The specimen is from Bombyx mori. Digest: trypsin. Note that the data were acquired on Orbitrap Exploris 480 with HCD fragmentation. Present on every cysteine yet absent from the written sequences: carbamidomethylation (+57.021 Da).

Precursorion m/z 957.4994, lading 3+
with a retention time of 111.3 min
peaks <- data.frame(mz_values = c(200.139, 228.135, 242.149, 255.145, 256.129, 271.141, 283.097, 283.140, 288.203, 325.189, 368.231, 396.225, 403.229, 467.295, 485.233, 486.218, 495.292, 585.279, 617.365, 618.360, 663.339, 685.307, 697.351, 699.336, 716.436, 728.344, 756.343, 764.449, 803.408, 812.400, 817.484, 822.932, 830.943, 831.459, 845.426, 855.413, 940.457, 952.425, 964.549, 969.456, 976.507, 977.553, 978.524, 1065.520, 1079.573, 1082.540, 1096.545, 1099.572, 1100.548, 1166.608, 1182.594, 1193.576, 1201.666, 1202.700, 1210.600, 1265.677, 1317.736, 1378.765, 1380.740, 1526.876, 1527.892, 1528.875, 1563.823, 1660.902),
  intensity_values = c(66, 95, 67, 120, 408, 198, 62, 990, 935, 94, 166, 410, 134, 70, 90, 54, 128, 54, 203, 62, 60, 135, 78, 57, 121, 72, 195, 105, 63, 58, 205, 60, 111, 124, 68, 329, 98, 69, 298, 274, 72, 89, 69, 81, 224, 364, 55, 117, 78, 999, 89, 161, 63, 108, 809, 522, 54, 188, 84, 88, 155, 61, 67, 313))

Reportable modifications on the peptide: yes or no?
None.

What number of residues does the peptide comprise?
26 residues.

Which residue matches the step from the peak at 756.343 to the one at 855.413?
For a gap of 99.070, the match is valine (V), with residue mass 99.068.

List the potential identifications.
NGVYNHAVNLQPGQLVSDFTVTIDIR
How sure: 99%

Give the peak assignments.
200.139 int(NL-CO), 228.135 int(NL), 242.149 int(LQ), 271.141 b3+, 283.140 int(QPG), 288.203 y2+, 396.225 int(LQPG), 403.229 y3+, 485.233 b9++, 495.292 int(PGQLV), 617.365 y5+, 685.307 b6+, 716.436 y6+, 728.344 a7+, 756.343 b7+, 803.408 b15++, 817.484 y7+, 830.943 y15++, 855.413 b8+, 952.425 b9-NH3+, 964.549 y8+, 969.456 b9+, 1065.520 b10-NH3+, 1079.573 y9+, 1082.540 b10+, 1166.608 y10+, 1193.576 b11-NH3+, 1210.600 b11+, 1265.677 y11+, 1378.765 y12+, 1563.823 y14+, 1660.902 y15+

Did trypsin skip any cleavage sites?
No site was missed.

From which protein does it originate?
Inter-alpha-trypsin inhibitor heavy chain H4-like (A0A8R2HM57), residues 179 to 204 (shared; other genes: 3).

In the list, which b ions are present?
b3, b6, b7, b8, b9, b10, b11 and b15.